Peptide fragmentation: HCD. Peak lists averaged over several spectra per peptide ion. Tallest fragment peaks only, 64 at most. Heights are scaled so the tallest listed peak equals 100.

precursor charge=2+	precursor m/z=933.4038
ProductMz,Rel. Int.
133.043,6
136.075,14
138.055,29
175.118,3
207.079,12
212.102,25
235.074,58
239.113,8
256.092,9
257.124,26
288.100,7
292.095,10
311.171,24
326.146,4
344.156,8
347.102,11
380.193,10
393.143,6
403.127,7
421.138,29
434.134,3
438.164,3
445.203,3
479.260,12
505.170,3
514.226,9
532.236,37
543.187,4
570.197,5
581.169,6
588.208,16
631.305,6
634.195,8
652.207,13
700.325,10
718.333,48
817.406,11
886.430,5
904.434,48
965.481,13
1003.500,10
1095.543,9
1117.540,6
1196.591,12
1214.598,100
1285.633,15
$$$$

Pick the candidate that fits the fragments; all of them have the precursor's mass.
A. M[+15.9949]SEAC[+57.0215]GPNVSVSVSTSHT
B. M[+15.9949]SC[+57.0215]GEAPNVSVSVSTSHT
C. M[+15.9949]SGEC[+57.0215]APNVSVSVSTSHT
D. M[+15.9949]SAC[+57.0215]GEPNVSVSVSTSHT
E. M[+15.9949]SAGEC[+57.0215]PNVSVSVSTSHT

Choose C, M[+15.9949]SGEC[+57.0215]APNVSVSVSTSHT. How many b and y ions match? 13 for A, 15 for B, 17 for C, 13 for D and 13 for E.

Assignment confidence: very high
Marked peaks:
| m/z | ion |
|---|---|
| 257.124 | y2 |
| 344.156 | y3 |
| 445.203 | y4 |
| 532.236 | y5 |
| 631.305 | y6 |
| 718.333 | y7 |
| 817.406 | y8 |
| 904.434 | y9 |
| 1003.500 | y10 |
| 1117.540 | y11 |
| 1214.598 | y12 |
| 1285.633 | y13 |
| 235.074 | b2 |
| 292.095 | b3 |
| 421.138 | b4 |
| 581.169 | b5 |
| 652.207 | b6 |
| 239.113 | y2-H2O |
| 326.146 | y3-H2O |
| 514.226 | y5-H2O |
| 700.325 | y7-H2O |
| 886.430 | y9-H2O |
| 1196.591 | y12-H2O |
| 403.127 | b4-H2O |
| 588.208 | b6-CH4SO |
| 634.195 | b6-H2O |
| 207.079 | a2 |
| 393.143 | a4 |
| 212.102 | internal PN |
| 311.171 | internal PNV |
| 347.102 | internal GEC[+57.0215] |
| 434.134 | internal SGEC[+57.0215] |
| 133.043 | imm C(cam) |